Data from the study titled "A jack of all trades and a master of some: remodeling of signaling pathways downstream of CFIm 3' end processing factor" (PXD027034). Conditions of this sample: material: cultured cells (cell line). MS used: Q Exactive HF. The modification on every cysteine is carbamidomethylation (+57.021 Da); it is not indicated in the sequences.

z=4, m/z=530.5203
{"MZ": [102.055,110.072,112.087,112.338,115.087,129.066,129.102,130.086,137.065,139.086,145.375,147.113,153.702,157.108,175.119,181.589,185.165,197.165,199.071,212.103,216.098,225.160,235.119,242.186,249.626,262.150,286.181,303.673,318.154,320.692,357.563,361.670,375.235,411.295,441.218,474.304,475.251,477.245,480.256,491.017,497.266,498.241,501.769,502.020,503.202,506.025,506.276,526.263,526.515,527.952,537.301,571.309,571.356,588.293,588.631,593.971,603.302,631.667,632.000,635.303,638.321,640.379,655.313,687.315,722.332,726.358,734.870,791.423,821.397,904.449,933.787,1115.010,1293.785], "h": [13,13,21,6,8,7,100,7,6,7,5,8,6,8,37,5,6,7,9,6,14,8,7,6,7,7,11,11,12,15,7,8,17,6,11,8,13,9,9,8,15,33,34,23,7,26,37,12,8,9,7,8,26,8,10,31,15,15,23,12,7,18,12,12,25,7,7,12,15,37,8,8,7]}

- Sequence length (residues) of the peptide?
  17 residues long.

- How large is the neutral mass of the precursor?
  In daltons, 2118.052, from (m/z − 1.00728) × 4.

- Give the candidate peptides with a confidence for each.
  KLS[+79.9663]ELERPHKVSHGHER, probability 0.99

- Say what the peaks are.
  102.055 -> Imm-E | 110.072 -> Imm-H | 112.087 -> Imm-R-NH3 | 157.108 -> y1-H2O+ | 175.119 -> y1+ | 225.160 -> b2-NH3+ | 242.186 -> b2+ | 249.626 -> y4++ | 318.154 -> y5++ | 361.670 -> y6++ | 441.218 -> y3+ | 475.251 -> y8++ | 498.241 -> y4+ | 506.025 -> prec-H3PO4++++ | 506.276 -> prec-H3PO4++++ iso1 | 526.263 -> prec-NH3++++ | 526.515 -> prec-NH3++++ iso1 | 527.952 -> y13+++ | 635.303 -> y5+ | 722.332 -> y6+ | 726.358 -> y12-NH3++ | 734.870 -> y12++ | 791.423 -> y13++ | 821.397 -> y7+

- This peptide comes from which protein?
  Elongin-A (ELOA, Q14241), residues 135 to 151.

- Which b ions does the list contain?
  b2.

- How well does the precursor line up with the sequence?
  The deviation from the calculated m/z of 530.5194 is +1.7 ppm.

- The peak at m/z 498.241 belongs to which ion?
  m/z 498.241 is identified as y4+, representing the last 4 residues (GHER), charge 1+.